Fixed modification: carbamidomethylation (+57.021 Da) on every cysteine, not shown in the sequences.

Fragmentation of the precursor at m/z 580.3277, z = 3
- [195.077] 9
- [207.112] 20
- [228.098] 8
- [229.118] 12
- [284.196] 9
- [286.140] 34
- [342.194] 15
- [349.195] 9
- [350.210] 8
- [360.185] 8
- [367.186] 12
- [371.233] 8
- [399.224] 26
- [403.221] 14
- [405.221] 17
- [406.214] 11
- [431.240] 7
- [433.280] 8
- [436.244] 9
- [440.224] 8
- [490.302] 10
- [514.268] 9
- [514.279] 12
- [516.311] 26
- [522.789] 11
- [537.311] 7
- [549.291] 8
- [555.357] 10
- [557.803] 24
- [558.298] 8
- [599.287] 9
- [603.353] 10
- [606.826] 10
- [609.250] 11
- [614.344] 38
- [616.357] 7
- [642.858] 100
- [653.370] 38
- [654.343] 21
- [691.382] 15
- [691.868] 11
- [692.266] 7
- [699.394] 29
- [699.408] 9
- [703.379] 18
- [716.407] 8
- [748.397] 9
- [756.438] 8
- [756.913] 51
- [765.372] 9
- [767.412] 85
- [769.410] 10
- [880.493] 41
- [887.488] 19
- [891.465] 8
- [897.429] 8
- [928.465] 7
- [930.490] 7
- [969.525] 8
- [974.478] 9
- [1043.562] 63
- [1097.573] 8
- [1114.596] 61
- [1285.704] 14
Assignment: ILDIGLAYINHLVER - high
PTMs: none | Elemental formula: C80H131N21O22 | Monoisotopic mass: 1737.9778 Da | Precursor mass error: -9.5 ppm | Share of listed intensity explained: 58% | Protein: Vacuolar protein sorting-associated protein 41 homolog (VPS41, P49754) | Residues: 394-408 | Protein's organism: Homo sapiens
Fragment annotation:
m/z 229.12: int. LD
m/z 284.20: int. IGL
m/z 286.14: int. DIG
m/z 399.22: int. LDIG
m/z 516.31: y4
m/z 549.29: y9-17(2+)
m/z 557.80: y9(2+)
m/z 614.34: y10(2+)
m/z 642.86: y11(2+)
m/z 653.37: y5
m/z 699.39: y12(2+)
m/z 748.40: y13-17(2+)
m/z 756.91: y13(2+)
m/z 767.41: y6
m/z 880.49: y7
m/z 1043.56: y8
m/z 1097.57: y9-17
m/z 1114.60: y9

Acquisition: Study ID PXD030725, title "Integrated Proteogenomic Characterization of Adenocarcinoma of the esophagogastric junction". Species sampled: Homo sapiens. Proteomic and phosphoproteomic profiling of esophagogastric junction adenocarcinoma tumors and paired normal adjacent tissues from patients. The design supports tumor versus normal adjacent tissue comparisons and comparison of proteomic subtypes among tumors. The sample: material: esophagogastric junction tissue. The peptides result from digestion with trypsin. The measurements were made on autoflex.